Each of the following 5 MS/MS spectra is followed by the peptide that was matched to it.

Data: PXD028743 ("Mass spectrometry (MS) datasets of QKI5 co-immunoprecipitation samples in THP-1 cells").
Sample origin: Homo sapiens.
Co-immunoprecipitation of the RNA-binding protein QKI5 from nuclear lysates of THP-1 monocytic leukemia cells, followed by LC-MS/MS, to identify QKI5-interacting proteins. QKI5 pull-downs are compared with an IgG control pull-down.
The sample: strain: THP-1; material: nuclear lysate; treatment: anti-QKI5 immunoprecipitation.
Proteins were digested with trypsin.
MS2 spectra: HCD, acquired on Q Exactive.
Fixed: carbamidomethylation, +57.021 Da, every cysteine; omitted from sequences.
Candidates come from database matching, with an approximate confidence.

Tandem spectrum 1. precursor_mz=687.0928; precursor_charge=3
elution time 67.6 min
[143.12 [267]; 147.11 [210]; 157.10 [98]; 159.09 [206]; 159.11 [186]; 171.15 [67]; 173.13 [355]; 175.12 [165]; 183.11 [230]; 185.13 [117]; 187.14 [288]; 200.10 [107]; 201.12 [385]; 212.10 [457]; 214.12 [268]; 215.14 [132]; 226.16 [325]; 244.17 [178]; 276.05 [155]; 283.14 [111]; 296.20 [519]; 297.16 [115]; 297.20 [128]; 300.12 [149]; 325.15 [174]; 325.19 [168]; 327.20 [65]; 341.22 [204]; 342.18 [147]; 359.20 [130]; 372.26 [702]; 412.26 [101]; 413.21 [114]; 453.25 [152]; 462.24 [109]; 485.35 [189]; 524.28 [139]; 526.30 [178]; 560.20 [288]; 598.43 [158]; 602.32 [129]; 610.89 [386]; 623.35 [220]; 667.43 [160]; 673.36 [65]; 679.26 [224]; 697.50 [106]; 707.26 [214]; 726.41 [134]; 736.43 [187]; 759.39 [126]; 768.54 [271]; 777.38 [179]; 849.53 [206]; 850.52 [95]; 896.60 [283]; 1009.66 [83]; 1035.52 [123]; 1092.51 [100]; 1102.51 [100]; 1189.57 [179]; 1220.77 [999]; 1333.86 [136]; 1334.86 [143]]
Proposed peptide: VTIAQGGVLPNIQAVLLPKK, probability 99%
Peak assignments: y(11) (1220.77), y(3) (372.26), b(3)-H2O (296.20), int. PN (212.10), y(11) 2+ (610.89), b(2) (201.12), a(2) (173.13), int. PK (226.16), int. TI-CO (187.14), y(8) (896.60), y(7) (768.54), int. GGV (214.12), b(2)-H2O (183.11), int. PNIQAV (623.35), y(1) (147.11), y(4) (485.35), int. LPN (325.19), y(12) 2+ (667.43), y(5) (598.43), int. PNIQ (453.25), int. QGGV (342.18), y(12) iso1 (1334.86), int. PNIQA (524.28), y(12) (1333.86), b(8) (726.41), int. TI (215.14), int. IA (185.13), int. AQ (200.10), y(6) (697.50), int. IQAV (412.26), int. GV (157.10), y(9) (1009.66), int. GGVL (327.20)

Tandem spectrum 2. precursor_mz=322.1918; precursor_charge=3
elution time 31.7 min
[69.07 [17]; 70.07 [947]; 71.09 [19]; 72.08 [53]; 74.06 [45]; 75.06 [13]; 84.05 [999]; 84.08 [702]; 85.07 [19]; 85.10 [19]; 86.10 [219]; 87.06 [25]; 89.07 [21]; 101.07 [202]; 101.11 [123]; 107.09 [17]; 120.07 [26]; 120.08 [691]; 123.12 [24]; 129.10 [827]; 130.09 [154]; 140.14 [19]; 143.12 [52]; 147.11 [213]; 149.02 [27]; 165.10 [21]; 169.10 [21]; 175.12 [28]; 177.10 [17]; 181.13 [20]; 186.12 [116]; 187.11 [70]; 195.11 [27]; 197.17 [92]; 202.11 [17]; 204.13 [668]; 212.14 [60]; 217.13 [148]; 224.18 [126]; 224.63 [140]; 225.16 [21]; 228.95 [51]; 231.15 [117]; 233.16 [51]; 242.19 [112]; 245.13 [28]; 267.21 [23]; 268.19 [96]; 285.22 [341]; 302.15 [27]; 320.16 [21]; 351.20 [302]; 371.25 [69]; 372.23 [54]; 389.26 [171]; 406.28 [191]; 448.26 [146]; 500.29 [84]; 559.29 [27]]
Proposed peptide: KLFQPFGK, probability 99%
Peak assignments: imm(Q-NH3) (84.05), imm(P) (70.07), y(1)-H2O (129.10), imm(K-NH3) (84.08), imm(F) (120.08), y(2) (204.13), y(3) (351.20), imm(L/I) (86.10), y(1) (147.11), imm(Q) (101.07), b(3) (389.26), y(1)-NH3 (130.09), int. PF-CO (217.13), y(4) (448.26), y(4) 2+ (224.63), b(2)-H2O (224.18), a(1) (101.11), b(3)-H2O 2+ (186.12), b(2) (242.19), b(4)-NH3 (500.29), y(2)-NH3 (187.11), b(3)-H2O (371.25), b(3)-NH3 (372.23), y(1) 2+ (74.06), int. PF (245.13), y(5)-NH3 (559.29), int. PFG (302.15), b(2)-NH3 (225.16)

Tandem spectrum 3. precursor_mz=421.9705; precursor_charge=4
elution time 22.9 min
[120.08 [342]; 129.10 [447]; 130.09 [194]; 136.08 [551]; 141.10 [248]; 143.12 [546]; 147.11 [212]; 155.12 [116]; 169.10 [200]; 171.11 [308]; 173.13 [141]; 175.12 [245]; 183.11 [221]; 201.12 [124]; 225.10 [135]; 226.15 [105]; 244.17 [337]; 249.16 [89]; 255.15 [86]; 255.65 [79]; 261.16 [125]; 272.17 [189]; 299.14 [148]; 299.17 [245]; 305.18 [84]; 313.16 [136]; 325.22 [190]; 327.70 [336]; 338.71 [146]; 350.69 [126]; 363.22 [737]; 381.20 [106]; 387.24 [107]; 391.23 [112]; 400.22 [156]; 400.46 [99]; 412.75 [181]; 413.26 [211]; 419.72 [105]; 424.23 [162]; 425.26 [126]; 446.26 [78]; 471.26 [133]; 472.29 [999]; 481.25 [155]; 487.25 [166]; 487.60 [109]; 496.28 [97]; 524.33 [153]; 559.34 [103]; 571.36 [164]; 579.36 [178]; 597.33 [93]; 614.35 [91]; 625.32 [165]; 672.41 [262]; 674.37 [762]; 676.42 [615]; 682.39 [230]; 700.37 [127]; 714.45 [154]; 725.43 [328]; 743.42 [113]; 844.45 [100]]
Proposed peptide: SHRPFVNFGRPEGGK, probability 99%
Peak assignments: y(1)-H2O (129.10), imm(F) (120.08), y(1) (147.11), y(1)-NH3 (130.09), y(5) (487.25), b(5) (625.32), y(8) 2+ (424.23), b(10) 3+ (400.22), y(9) 2+ (481.25), b(5) 2+ (313.16), b(2) (225.10), y(7) (700.37), y(7) 2+ (350.69), y(3) (261.16), y(13) 3+ (487.60), b(3) (381.20), b(7) 2+ (419.72), a(5) (597.33)

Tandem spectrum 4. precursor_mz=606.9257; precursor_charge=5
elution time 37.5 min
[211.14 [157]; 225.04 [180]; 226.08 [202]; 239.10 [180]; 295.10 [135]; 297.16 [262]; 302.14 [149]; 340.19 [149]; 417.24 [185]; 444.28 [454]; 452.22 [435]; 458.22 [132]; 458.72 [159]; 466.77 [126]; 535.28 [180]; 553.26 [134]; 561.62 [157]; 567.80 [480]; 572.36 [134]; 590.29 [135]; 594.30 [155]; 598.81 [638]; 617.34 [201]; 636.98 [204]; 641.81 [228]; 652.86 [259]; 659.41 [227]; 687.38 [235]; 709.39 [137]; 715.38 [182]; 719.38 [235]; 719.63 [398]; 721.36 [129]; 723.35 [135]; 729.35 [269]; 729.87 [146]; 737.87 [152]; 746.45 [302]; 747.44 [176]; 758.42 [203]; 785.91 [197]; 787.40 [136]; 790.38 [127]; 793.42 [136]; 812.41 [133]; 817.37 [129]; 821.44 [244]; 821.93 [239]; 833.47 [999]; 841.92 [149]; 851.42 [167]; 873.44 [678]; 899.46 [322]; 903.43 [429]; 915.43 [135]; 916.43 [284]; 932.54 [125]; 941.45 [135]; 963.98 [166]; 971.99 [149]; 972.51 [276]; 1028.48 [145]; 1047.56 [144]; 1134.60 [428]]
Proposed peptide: GVGQANKPDETSKTSILAVSDVSSSKPSIK, probability 90%
Peak assignments: y(8) (833.47), y(11) 2+ (567.80), y(4) (444.28), y(11) (1134.60), b(18) 2+ (899.46), y(7) (746.45), y(13) 2+ (652.86), y(6) (659.41), y(12) 2+ (617.34), y(8) 2+ (417.24), int. VSD (302.14), y(10) (1047.56), y(14) 2+ (709.39), y(9) 2+ (466.77), y(9) (932.54)

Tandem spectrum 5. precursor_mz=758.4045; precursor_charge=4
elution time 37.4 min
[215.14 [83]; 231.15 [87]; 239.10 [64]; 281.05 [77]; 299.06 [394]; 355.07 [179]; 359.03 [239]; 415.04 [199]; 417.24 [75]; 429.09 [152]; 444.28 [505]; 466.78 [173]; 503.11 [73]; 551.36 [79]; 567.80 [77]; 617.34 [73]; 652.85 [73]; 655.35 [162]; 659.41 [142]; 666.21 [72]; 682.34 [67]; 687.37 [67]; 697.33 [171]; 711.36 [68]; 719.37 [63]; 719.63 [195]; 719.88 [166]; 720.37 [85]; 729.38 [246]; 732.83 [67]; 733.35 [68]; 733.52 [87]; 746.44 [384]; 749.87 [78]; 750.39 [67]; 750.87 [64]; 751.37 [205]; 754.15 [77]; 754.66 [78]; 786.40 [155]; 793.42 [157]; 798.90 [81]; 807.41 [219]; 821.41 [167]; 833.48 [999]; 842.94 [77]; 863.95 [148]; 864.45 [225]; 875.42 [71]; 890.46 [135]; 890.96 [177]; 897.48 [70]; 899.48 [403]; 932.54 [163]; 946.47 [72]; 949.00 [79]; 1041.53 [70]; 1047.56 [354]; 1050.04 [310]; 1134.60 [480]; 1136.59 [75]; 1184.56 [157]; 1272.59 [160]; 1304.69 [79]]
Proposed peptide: GVGQANKPDETSKTSILAVSDVSSSKPSIK, probability 90%
Peak assignments: y(8) (833.48), y(4) (444.28), y(11) (1134.60), b(18) 2+ (899.48), y(7) (746.44), y(10) (1047.56), b(21) 2+ (1050.04), b(17) 2+ iso1 (864.45), b(16) 2+ (807.41), b(18)-NH3 2+ (890.96), y(9) 2+ (466.78), y(9) (932.54), b(7) (655.35), b(12) (1184.56), b(17) 2+ (863.95), y(6) (659.41), b(18)-H2O 2+ (890.46), b(16)-NH3 2+ (798.90), y(13) (1304.69), b(19) 2+ (949.00), y(11) 2+ (567.80), prec-NH3 4+ (754.15), y(8) 2+ (417.24), y(13) 2+ (652.85), y(12) 2+ (617.34), b(21)-NH3 2+ (1041.53), b(15) 2+ (750.87)